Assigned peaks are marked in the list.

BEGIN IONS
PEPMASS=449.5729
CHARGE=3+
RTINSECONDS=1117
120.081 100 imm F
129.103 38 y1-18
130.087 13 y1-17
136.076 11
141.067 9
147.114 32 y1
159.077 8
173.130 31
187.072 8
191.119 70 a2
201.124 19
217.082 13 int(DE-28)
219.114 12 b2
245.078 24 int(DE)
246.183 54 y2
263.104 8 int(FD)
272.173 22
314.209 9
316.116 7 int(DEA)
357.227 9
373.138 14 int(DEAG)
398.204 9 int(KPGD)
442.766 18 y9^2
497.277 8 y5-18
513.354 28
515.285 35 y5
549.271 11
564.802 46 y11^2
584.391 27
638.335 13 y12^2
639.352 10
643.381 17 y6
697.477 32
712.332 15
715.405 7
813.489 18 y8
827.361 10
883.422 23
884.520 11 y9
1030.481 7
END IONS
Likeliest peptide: AFDEAGIKPGDVK (0.99)
Modifications: none | Monoisotopic mass: 1345.6878 Da | Mass error: +6.7 ppm | Explained intensity: 65% | Backbone bonds with an ion: 8 of 12 | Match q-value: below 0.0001 | Neutral mass: 1345.697 Da

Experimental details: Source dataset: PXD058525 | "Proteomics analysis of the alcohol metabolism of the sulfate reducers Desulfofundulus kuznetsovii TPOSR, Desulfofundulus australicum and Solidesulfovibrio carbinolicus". Sample conditions: material: cells; genotype: wild type; treatment: electron donor: methanol; dose: 20 mM; medium: sulfate basal medium with cobalt and vitamin B12; time: mid-exponential phase. Proteins were cut into peptides with trypsin. Mass spectrometer Orbitrap Exploris 480, fragmentation HCD.